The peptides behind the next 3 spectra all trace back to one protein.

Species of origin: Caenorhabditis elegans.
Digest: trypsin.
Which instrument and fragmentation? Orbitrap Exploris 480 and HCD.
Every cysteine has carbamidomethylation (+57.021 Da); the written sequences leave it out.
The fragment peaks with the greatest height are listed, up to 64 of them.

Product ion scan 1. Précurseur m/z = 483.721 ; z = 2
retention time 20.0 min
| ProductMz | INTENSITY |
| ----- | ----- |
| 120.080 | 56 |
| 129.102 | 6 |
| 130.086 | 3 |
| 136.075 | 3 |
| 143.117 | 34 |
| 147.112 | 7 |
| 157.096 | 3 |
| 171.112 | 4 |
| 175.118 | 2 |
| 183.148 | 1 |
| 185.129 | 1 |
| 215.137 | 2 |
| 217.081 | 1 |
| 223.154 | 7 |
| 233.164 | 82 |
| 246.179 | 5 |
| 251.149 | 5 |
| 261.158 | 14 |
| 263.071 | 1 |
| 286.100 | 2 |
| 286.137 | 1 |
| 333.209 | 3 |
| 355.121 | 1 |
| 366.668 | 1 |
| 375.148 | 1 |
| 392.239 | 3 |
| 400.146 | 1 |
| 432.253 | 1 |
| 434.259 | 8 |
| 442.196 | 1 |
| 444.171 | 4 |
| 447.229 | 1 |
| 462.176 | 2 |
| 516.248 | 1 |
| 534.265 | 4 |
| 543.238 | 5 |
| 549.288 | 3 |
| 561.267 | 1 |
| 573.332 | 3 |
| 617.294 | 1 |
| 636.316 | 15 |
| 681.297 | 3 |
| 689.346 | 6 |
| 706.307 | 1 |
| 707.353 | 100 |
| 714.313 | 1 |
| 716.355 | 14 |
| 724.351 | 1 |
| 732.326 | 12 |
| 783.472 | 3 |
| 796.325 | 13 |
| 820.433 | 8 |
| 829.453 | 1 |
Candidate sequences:
- GIDM[+15.9949]SNWK, 99%
Assigned peaks: 129.102 -> y(1)-H2O, 130.086 -> y(1)-NH3, 143.117 -> a(2), 147.112 -> y(1), 171.112 -> b(2), 286.137 -> b(3), 447.229 -> y(3), 516.248 -> y(4)-H2O, 534.265 -> y(4), 681.297 -> y(5), 732.326 -> y(6)-CH4SO, 796.325 -> y(6)

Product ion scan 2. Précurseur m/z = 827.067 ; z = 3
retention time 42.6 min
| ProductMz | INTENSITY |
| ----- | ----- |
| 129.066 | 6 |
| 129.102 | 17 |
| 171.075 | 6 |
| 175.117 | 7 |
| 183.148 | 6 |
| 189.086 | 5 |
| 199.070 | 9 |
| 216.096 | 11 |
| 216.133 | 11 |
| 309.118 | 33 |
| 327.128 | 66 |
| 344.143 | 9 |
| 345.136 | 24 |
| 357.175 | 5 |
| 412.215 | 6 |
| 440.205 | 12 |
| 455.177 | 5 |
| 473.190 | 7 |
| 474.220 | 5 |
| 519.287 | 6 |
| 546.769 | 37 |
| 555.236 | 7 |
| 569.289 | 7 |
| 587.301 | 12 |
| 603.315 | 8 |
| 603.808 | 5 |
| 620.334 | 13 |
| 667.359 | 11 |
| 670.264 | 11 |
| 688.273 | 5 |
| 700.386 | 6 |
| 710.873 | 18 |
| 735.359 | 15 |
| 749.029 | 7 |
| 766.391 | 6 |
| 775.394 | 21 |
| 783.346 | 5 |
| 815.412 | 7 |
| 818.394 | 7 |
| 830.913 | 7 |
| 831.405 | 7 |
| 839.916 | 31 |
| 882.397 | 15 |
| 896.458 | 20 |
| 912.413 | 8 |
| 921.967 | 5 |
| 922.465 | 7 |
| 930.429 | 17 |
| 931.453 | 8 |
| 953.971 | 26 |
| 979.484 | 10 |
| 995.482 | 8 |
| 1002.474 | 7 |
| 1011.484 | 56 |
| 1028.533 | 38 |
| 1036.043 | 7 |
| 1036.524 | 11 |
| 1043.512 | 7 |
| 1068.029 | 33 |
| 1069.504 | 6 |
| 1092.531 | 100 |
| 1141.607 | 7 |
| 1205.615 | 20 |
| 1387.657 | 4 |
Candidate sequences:
- ESQLDDLEESKLPLM[+15.9949]DTSSAVR, 99%
Assigned peaks: 175.117 -> y(1), 189.086 -> a(2), 199.070 -> b(2)-H2O, 216.096 -> int. SQ, 216.133 -> int. SK, 327.128 -> b(3)-H2O, 344.143 -> int. LDD, 345.136 -> b(3), 357.175 -> int. QLD, 474.220 -> int. EESK, 519.287 -> y(5), 546.769 -> y(10) 2+, 555.236 -> b(5)-H2O, 603.315 -> y(11) 2+, 620.334 -> y(6), 667.359 -> y(12) 2+, 670.264 -> b(6)-H2O, 688.273 -> b(6), 710.873 -> y(13) 2+, 735.359 -> y(7), 766.391 -> y(14)-H2O 2+, 775.394 -> y(14) 2+, 783.346 -> b(7)-H2O, 818.394 -> y(8)-CH4SO, 830.913 -> y(15)-H2O 2+, 831.405 -> y(15)-NH3 2+, 839.916 -> y(15) 2+, 882.397 -> y(8), 896.458 -> y(16) 2+, 921.967 -> y(17)-CH4SO 2+, 922.465 -> y(17)-CH4SO 2+ 13C, 930.429 -> b(16) 2+, 953.971 -> y(17) 2+, 979.484 -> y(18)-CH4SO 2+, 995.482 -> y(9), 1002.474 -> y(18)-H2O 2+, 1011.484 -> y(18) 2+, 1028.533 -> y(10)-CH4SO, 1068.029 -> y(19) 2+, 1092.531 -> y(10), 1205.615 -> y(11), 1387.657 -> b(12)

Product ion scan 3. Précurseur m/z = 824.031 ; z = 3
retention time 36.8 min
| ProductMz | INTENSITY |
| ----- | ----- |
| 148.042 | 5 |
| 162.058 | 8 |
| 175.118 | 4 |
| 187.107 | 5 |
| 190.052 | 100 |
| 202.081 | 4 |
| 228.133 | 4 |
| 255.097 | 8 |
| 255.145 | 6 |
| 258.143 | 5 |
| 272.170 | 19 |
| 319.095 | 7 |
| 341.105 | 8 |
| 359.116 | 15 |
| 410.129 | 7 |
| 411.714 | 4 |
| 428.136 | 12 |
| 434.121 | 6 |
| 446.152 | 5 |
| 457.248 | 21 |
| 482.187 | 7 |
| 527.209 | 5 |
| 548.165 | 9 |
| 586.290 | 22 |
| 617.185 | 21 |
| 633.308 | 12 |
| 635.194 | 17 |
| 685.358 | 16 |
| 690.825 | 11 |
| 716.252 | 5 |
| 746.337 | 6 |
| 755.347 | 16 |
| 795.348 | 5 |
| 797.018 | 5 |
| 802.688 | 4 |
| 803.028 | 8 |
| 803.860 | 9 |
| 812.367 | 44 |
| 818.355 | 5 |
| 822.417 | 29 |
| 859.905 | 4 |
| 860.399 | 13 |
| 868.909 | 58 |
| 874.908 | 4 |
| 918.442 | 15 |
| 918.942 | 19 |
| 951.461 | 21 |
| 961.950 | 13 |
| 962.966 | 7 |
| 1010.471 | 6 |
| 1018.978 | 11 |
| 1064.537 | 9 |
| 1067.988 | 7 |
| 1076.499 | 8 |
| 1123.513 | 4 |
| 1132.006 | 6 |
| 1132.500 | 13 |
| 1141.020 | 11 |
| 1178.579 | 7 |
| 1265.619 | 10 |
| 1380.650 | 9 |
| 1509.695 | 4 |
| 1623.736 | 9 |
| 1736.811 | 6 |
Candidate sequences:
- [+42.0106]-M[+15.9949]EDNSVLNEDSNLEHVEGQPR, 99%
Assigned peaks: 162.058 -> a(1), 175.118 -> y(1), 187.107 -> int. SV, 190.052 -> b(1), 202.081 -> int. NS, 228.133 -> int. LN, 255.097 -> b(2)-CH4SO, 255.145 -> y(2)-NH3, 272.170 -> y(2), 319.095 -> b(2), 341.105 -> int. EDN-H2O, 359.116 -> int. EDN, 411.714 -> y(7) 2+, 434.121 -> b(3), 446.152 -> int. EDNS, 457.248 -> y(4), 548.165 -> b(4), 586.290 -> y(5), 617.185 -> b(5)-H2O, 633.308 -> y(11) 2+, 635.194 -> b(5), 685.358 -> y(6), 690.825 -> y(12) 2+, 716.252 -> b(6)-H2O, 746.337 -> y(13)-H2O 2+, 755.347 -> y(13) 2+, 802.688 -> precursor-CH4SO 3+, 803.028 -> precursor-CH4SO 3+ 13C, 803.860 -> y(14)-NH3 2+, 812.367 -> y(14) 2+, 818.355 -> precursor-NH3 3+, 822.417 -> y(7), 859.905 -> y(15)-H2O 2+, 860.399 -> y(15)-NH3 2+, 868.909 -> y(15) 2+, 918.442 -> y(16) 2+, 918.942 -> y(16) 2+ 13C, 951.461 -> y(8), 961.950 -> y(17) 2+, 1010.471 -> y(18)-NH3 2+, 1018.978 -> y(18) 2+, 1064.537 -> y(9), 1067.988 -> y(19)-NH3 2+, 1076.499 -> y(19) 2+, 1132.006 -> y(20)-H2O 2+, 1132.500 -> y(20)-NH3 2+, 1141.020 -> y(20) 2+, 1178.579 -> y(10), 1265.619 -> y(11), 1380.650 -> y(12), 1509.695 -> y(13), 1623.736 -> y(14), 1736.811 -> y(15)

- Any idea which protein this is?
  Spindle-defective protein 5 (spd-5, P91349).

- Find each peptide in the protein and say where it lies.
  MEDNSVLNEDSNLEHVEGQPR (1-21), ESQLDDLEESKLPLMDTSSAVR (424-445), GIDMSNWK (1120-1127).

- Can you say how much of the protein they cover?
  4%, that is 51 of 1198 residues.